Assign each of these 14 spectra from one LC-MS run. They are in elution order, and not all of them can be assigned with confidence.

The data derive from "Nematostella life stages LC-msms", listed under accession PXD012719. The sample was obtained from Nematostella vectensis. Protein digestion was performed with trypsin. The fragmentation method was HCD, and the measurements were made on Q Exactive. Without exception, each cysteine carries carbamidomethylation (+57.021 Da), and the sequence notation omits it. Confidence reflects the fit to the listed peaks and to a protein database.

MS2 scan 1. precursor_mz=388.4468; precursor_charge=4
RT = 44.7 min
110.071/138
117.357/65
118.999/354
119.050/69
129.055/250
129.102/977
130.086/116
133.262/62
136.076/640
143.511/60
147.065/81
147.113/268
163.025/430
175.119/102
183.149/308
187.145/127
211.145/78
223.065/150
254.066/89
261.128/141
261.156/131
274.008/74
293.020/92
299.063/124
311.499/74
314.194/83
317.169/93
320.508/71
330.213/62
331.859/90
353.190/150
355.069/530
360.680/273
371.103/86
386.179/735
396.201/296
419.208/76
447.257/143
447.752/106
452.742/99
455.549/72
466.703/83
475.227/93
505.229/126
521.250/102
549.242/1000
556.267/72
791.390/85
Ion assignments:
147.113 y1
261.156 y2
505.229 y4
360.680 y6^2+
791.390 y7
396.201 y7^2+
452.742 y8^2+
386.179 b3
549.242 b4
129.102 y1-H2O
130.086 y1-NH3
521.250 a4
183.149 int(PL-CO)
211.145 int(PL)
136.076 Imm-Y
Potential peptides:
#1 NRDYPLASKDENK via the M+1 peak: confident, 99%
Molecular formula: C65H104N20O24; Intensity explained: 55%; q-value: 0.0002; Measured neutral mass: 1549.758 Da (M+1 peak)

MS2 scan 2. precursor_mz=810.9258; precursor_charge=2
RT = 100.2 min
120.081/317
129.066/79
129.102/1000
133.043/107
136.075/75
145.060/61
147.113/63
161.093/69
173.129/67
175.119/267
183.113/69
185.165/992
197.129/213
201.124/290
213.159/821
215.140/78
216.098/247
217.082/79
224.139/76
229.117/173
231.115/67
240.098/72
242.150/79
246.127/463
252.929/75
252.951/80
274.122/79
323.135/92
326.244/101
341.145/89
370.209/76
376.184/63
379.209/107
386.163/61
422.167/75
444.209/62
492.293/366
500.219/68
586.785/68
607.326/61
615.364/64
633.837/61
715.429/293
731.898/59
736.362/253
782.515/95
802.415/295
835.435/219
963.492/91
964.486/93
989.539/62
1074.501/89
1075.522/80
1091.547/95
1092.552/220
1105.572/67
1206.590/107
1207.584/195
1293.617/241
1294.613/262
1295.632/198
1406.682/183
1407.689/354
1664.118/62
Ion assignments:
175.119 y1
379.209 y3
492.293 y4
607.326 y5
736.362 y6
835.435 y7
963.492 y8
1091.547 y9
1206.590 y10
1293.617 y11
1406.682 y12
213.159 b2
326.244 b3
185.165 a2
444.209 int(LSDQ)
120.081 Imm-F
1092.552 y9 isotope
1207.584 y10 isotope
1294.613 y11 isotope
1407.689 y12 isotope
Potential peptides:
#1 IVLSDQQVEDLGFR via the M+2 peak: confident, 99%
Molecular formula: C71H115N19O24; Intensity explained: 48%; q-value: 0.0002; Measured neutral mass: 1619.837 Da (M+2 peak)

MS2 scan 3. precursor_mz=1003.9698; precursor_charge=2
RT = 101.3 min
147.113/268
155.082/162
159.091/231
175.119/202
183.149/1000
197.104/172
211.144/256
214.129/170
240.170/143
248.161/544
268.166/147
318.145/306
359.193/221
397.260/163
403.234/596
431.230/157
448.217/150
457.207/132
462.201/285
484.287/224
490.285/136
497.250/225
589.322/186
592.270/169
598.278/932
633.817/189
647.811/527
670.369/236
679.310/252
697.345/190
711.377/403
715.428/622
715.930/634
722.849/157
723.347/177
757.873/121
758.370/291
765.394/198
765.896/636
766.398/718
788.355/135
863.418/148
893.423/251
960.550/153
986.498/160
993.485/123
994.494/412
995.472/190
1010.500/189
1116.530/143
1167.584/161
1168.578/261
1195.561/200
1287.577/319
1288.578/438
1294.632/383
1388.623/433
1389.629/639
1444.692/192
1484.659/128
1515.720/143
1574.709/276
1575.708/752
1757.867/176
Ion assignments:
147.113 y1
397.260 y3
484.287 y4
670.369 y5
1287.577 y11
1388.623 y12
1574.709 y13
318.145 b3
431.230 b4
403.234 a4
159.091 Imm-W
1288.578 y11 isotope
1389.629 y12 isotope
1575.708 y13 isotope
Potential peptides:
#1 YGPIWTGDNMAEWSHLK via the M+2 peak: likely, 65%
#2 YGPIWTGDN[+0.9840]MAEWSHLK via the M+1 peak: unlikely, 25%
Measured neutral mass: 2005.925 Da (M+2 peak)

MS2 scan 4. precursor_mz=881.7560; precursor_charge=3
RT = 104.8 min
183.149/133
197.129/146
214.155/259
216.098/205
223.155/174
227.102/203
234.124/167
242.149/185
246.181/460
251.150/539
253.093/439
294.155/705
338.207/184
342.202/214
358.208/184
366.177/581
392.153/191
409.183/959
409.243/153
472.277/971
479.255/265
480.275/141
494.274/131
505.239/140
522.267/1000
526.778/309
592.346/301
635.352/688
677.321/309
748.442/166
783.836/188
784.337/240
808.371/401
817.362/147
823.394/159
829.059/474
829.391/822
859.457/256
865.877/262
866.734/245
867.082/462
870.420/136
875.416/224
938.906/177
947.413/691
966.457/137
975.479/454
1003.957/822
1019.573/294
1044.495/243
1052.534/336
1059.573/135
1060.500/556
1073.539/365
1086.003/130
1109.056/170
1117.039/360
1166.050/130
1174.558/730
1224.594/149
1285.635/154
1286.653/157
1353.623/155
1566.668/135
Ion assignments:
358.208 y3
817.362 y7
409.183 y7^2+
1044.495 y9
1285.635 y12
1224.594 y22^2+
875.416 p-H2O^3+
Potential peptides:
#1 GHLDN[+0.9840]ISNNMFIGAINIENDTPNK via the M+1 peak: unlikely, 10%
#2 GHLDNISN[+0.9840]NMFIGAINIENDTPNK via the M+1 peak: unlikely, 10%
#3 GHLDNISNN[+0.9840]MFIGAINIENDTPNK via the M+1 peak: unlikely, 10%
Measured neutral mass: 2642.246 Da (M+1 peak)

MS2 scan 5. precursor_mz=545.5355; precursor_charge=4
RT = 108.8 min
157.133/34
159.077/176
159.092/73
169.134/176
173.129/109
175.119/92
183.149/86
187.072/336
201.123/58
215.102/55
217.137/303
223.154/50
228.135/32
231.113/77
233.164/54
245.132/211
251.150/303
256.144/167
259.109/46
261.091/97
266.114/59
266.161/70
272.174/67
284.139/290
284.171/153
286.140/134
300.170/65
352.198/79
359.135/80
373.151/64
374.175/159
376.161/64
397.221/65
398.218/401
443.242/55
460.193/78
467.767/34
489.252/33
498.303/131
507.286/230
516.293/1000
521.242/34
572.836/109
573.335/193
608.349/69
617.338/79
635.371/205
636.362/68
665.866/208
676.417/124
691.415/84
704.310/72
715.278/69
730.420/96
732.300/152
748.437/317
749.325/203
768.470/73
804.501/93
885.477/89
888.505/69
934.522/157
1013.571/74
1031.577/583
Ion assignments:
284.171 y2
498.303 y4
934.522 y7
467.767 y7^2+
1031.577 y8
516.293 y8^2+
572.836 y9^2+
608.349 y10^2+
665.866 y11^2+
245.132 b2
374.175 b3
521.242 b4
749.325 b6
266.161 y2-H2O
1013.571 y8-H2O
507.286 y8-H2O^2+
732.300 b6-NH3
217.137 a2
159.077 int(DA-CO)
187.072 int(DA)
215.102 int(VD)
223.154 int(LH-CO)
251.150 int(LH)
256.144 int(PW-CO)
261.091 int(ME)
272.174 int(WL-CO)
284.139 int(PW)
286.140 int(VDA)
300.170 int(WL)
352.198 int(LHT)
376.161 int(FNN)
397.221 int(LPW)
159.092 Imm-W
573.335 y9^2+ isotope
Potential peptides:
#1 IMEFNNVDALPWLHTLHK via the M+1 peak: confident, 99%
Molecular formula: C101H152N26O26S; Intensity explained: 67%; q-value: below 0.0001; Measured neutral mass: 2178.113 Da (M+1 peak)

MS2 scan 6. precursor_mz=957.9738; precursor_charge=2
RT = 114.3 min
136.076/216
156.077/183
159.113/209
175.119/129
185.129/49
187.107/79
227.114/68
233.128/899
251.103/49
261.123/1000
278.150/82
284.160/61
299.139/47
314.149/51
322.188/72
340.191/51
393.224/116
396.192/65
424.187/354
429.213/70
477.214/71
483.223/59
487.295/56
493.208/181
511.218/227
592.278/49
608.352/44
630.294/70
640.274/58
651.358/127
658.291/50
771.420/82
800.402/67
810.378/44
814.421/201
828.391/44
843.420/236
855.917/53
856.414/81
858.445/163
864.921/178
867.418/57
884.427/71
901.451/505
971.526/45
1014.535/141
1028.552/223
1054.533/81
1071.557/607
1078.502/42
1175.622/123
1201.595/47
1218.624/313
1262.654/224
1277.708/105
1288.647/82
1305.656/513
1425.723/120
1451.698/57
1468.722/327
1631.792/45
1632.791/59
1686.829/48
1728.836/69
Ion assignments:
175.119 y1
322.188 y2
393.224 y3
651.358 y5
814.421 y6
901.451 y7
1014.535 y8
1071.557 y9
1218.624 y10
1305.656 y11
1468.722 y12
1631.792 y13
1728.836 y14
864.921 y14^2+
187.107 b2
284.160 b3
884.427 y7-NH3
1054.533 y9-NH3
1201.595 y10-NH3
1451.698 y12-NH3
855.917 y14-H2O^2+
856.414 y14-NH3^2+
429.213 b4-H2O
592.278 b5-H2O
159.113 a2
233.128 int(PY-CO)
251.103 int(YS)
261.123 int(PY)
424.187 int(PYY)
511.218 int(PYYS)
658.291 int(PYYSF)
136.076 Imm-Y
1632.791 y13 isotope
Potential peptides:
#1 SVPYYSFGLSYSK[+43.0058]AFR: probable, 85%
Molecular formula: C91H127N21O25; Intensity explained: 71%; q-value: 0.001; Measured neutral mass: 1913.933 Da

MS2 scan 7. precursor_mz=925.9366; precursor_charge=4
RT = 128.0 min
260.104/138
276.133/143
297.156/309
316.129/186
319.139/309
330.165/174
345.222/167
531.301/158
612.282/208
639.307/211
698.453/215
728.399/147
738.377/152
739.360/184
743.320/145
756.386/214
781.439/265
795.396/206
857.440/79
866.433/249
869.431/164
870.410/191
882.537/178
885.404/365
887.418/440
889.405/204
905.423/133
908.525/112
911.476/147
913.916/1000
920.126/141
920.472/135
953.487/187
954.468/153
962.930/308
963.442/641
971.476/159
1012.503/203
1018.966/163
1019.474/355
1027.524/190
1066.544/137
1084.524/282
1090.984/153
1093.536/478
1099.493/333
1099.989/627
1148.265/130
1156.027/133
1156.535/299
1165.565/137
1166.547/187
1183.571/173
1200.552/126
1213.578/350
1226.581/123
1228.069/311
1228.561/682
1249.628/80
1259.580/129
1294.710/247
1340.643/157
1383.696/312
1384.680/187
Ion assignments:
345.222 y3
531.301 y4
781.439 y6
953.487 y8
1084.524 y9
1213.578 y10
1383.696 y12
885.404 y15^2+
913.916 y16^2+
963.442 y17^2+
756.386 b8
887.418 b9
1183.571 b12
1066.544 y9-H2O
905.423 y16-NH3^2+
1018.966 y18-NH3^2+
1156.535 y20-H2O^2+
639.307 b7-H2O
738.377 b8-H2O
739.360 b8-NH3
869.431 b9-H2O
870.410 b9-NH3
1165.565 b12-H2O
1166.547 b12-NH3
276.133 int(FQ)
297.156 int(PAQ)
316.129 int(WE)
1019.474 y18-NH3^2+ isotope
Potential peptides:
#1 IAGTNAEVMPAQWEFQVGPCEGIEMGDHLWVAR via the M+2 peak: probable, 90%
Molecular formula: C163H244N44O49S3; Intensity explained: 49%; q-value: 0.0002; Measured neutral mass: 3699.717 Da (M+2 peak)

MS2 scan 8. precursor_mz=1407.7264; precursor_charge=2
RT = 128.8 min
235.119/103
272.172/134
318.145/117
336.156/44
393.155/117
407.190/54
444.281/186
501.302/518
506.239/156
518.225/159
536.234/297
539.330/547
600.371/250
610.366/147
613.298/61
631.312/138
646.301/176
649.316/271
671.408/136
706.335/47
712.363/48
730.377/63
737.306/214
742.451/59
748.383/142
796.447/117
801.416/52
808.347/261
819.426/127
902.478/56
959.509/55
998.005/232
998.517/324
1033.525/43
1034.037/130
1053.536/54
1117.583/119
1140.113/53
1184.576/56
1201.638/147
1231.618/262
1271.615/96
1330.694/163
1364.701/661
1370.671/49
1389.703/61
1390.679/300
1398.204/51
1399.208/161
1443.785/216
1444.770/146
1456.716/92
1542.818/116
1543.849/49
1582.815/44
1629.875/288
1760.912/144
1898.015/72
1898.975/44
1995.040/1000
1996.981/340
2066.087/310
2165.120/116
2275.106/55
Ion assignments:
272.172 y2
539.330 y5
610.366 y6
796.447 y7
959.509 y8
1117.583 y10
1231.618 y11
1330.694 y12
1443.785 y13
1542.818 y14
1629.875 y15
1760.912 y16
1995.040 y18
998.005 y18^2+
2066.087 y19
1033.525 y19^2+
2165.120 y20
336.156 b3
407.190 b4
536.234 b5
649.316 b6
748.383 b7
819.426 b8
1053.536 b10
1184.576 b11
1271.615 b12
1370.671 b13
1582.815 b15
2275.106 b21
318.145 b3-H2O
518.225 b5-H2O
631.312 b6-H2O
730.377 b7-H2O
801.416 b8-H2O
1398.204 p-H2O^2+
235.119 int(PH)
Potential peptides:
#1 STFAEIVAPHMSVLVNGTYWAPGLPR via the M+1 peak: confident, 99%
Molecular formula: C130H197N33O35S; Intensity explained: 55%; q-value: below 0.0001; Measured neutral mass: 2813.438 Da (M+1 peak)

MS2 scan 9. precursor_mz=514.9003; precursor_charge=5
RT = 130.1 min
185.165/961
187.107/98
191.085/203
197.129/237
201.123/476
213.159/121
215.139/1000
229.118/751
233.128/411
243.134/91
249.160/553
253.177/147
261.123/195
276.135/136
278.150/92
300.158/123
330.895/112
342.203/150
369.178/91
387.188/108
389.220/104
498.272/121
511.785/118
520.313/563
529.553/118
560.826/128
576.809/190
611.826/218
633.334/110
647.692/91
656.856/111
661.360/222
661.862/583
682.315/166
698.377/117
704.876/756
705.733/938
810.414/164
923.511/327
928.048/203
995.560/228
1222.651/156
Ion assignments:
520.313 y4
995.560 y8
928.048 y15^2+
705.733 y17^3+
213.159 b2
342.203 b3
185.165 a2
389.220 int(PYK)
Potential peptides:
#1 LVEIPYKTFKELLAEFKPYIK via the M+1 peak: probable, 85%
Molecular formula: C127H197N25O31; Intensity explained: 28%; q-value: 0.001; Measured neutral mass: 2569.465 Da (M+1 peak)

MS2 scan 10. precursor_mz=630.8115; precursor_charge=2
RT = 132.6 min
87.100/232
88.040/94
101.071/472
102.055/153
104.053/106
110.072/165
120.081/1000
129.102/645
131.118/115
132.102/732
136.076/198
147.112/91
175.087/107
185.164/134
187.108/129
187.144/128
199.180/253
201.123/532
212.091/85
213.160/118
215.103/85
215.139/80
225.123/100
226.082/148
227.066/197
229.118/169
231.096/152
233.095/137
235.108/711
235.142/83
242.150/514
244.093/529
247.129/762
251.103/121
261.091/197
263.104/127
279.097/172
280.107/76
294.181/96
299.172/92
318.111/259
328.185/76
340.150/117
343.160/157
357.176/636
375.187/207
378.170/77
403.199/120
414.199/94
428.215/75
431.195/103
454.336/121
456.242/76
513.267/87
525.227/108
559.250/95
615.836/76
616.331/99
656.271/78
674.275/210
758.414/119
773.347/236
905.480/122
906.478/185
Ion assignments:
132.102 y1
247.129 y2
375.187 y3
261.091 b2
318.111 b3
431.195 b4
559.250 b5
674.275 b6
773.347 b7
229.118 y2-H2O
357.176 y3-H2O
656.271 b6-H2O
233.095 a2
403.199 a4
299.172 int(GLQ)
328.185 int(DVI)
343.160 int(QDV)
414.199 int(GLQD)
428.215 int(EGLQ)
456.242 int(LQDV)
88.040 Imm-D
101.071 Imm-Q
102.055 Imm-E
104.053 Imm-M
Potential peptides:
#1 MEGLQDVIQDI: confident, 99%
Molecular formula: C53H89N13O20S; Intensity explained: 39%; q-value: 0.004; Measured neutral mass: 1259.608 Da

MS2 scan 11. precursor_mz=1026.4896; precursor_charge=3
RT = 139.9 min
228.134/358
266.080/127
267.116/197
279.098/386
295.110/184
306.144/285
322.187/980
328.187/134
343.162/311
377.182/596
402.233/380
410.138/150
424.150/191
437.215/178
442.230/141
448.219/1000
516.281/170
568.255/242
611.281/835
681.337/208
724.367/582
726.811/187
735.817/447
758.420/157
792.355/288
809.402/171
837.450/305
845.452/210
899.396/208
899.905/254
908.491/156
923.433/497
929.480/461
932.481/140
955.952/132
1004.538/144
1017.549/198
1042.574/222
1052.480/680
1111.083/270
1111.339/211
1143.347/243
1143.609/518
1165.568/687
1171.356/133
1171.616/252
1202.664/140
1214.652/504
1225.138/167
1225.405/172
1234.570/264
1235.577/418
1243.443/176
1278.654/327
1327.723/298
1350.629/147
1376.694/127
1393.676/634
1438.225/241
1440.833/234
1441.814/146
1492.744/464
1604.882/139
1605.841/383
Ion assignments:
322.187 y2
437.215 y3
568.255 y4
681.337 y5
809.402 y6
923.433 y7
1052.480 y8
1165.568 y9
1278.654 y10
1393.676 y11
1492.744 y12
1605.841 y13
1225.138 y20^2+
279.098 b2
410.138 b3
1243.443 b10
735.817 b12^2+
792.355 b13^2+
899.396 b15^2+
955.952 b16^2+
908.491 y15-NH3^2+
726.811 b12-H2O^2+
328.187 int(IVD)
899.905 b15^2+ isotope
Potential peptides:
#1 YDMCGKTEEEKVIVDILENQLMDFR via the M+2 peak: confident, 99%
Molecular formula: C132H211N33O45S3; Intensity explained: 41%; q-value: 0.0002; Measured neutral mass: 3076.447 Da (M+2 peak)

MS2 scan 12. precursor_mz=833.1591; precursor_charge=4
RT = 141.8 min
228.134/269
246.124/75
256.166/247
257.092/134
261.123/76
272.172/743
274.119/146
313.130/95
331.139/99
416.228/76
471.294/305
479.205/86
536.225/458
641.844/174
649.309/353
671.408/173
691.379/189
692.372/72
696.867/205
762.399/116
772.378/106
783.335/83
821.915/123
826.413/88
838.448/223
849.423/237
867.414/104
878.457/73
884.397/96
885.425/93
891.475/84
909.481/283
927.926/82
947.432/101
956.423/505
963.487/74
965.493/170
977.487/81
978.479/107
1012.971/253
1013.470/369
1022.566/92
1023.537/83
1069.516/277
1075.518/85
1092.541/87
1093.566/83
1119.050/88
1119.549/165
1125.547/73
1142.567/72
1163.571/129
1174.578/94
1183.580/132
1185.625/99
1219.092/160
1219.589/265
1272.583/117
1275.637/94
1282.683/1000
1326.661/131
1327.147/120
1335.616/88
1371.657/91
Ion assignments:
479.205 y4
536.225 y5
649.309 y6
762.399 y7
849.423 y8
977.487 y9
1163.571 y10
1335.616 y12
884.397 y16^2+
927.926 y17^2+
956.423 y18^2+
1012.971 y19^2+
1069.516 y20^2+
1119.050 y21^2+
1183.580 y22^2+
1219.092 y23^2+
1275.637 y24^2+
274.119 b2
331.139 b3
963.487 b9
1092.541 b10
878.457 b17^2+
947.432 y18-H2O^2+
1174.578 y22-H2O^2+
313.130 b3-H2O
246.124 a2
228.134 int(LGG)
1013.470 y19^2+ isotope
1119.549 y21^2+ isotope
1219.589 y23^2+ isotope
Potential peptides:
#1 WSGLSFTLAEVILGSGHTHGDWQSLLGGCSR via the M+1 peak: confident, 99%
Molecular formula: C147H222N42O45S; Intensity explained: 47%; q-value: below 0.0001; Measured neutral mass: 3328.607 Da (M+1 peak)

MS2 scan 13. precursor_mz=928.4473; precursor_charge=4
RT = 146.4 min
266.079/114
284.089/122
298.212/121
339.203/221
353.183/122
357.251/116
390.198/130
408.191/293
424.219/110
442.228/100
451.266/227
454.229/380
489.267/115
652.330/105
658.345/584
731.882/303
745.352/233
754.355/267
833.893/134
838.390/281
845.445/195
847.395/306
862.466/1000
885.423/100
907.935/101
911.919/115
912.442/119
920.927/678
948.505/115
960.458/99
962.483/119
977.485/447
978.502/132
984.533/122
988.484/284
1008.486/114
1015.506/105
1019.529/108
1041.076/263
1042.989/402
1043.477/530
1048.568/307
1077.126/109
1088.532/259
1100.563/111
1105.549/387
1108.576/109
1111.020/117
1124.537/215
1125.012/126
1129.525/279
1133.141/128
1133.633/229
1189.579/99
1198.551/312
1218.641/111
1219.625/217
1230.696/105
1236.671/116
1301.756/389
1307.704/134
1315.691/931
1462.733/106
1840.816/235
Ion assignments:
390.198 y4
489.267 y5
652.330 y6
862.466 y8
977.485 y9
1105.549 y10
1218.641 y11
1315.691 y12
658.345 y12^2+
731.882 y13^2+
451.266 b4
988.484 b9
754.355 b14^2+
847.395 b15^2+
920.927 b16^2+
1042.989 b18^2+
845.445 y8-NH3
960.458 y9-NH3
1088.532 y10-NH3
442.228 b8-H2O^2+
745.352 b14-H2O^2+
838.390 b15-H2O^2+
911.919 b16-H2O^2+
339.203 int(PIQ)
408.191 int(PFY)
454.229 int(PIQD)
Potential peptides:
#1 ISIHPDTHSPGMFSWFPFYFPIQDPLYVEGGK via the M+1 peak: probable, 90%
Molecular formula: C179H245N39O46S; Intensity explained: 58%; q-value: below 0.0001; Measured neutral mass: 3709.760 Da (M+1 peak)

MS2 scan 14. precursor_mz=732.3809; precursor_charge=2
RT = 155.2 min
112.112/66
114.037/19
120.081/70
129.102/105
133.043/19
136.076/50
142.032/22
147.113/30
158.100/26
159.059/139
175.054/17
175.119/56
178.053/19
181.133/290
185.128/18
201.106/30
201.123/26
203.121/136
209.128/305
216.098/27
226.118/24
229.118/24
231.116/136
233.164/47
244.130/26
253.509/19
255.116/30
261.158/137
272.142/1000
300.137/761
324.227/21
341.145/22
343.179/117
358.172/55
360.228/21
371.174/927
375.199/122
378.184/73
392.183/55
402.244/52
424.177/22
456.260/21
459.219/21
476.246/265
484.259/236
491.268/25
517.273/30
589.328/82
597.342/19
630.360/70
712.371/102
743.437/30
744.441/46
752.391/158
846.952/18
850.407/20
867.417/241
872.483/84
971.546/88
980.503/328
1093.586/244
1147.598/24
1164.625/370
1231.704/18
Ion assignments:
147.113 y1
261.158 y2
375.199 y3
476.246 y4
589.328 y5
752.391 y6
867.417 y7
980.503 y8
1093.586 y9
1164.625 y10
300.137 b2
371.174 b3
484.259 b4
597.342 b5
712.371 b6
129.102 y1-H2O
244.130 y2-NH3
358.172 y3-NH3
459.219 y4-NH3
1147.598 y10-NH3
159.059 a1
272.142 a2
343.179 a3
456.260 a4
185.128 int(LA)
201.123 int(LD-CO)
216.098 int(TN)
229.118 int(LD)
392.183 int(LDY)
133.043 Imm-C(cam)
136.076 Imm-Y
Potential peptides:
#1 [+26.0157]-CLALLDYLTNNK: probable, 90%
Intensity explained: 75%; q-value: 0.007; Measured neutral mass: 1462.747 Da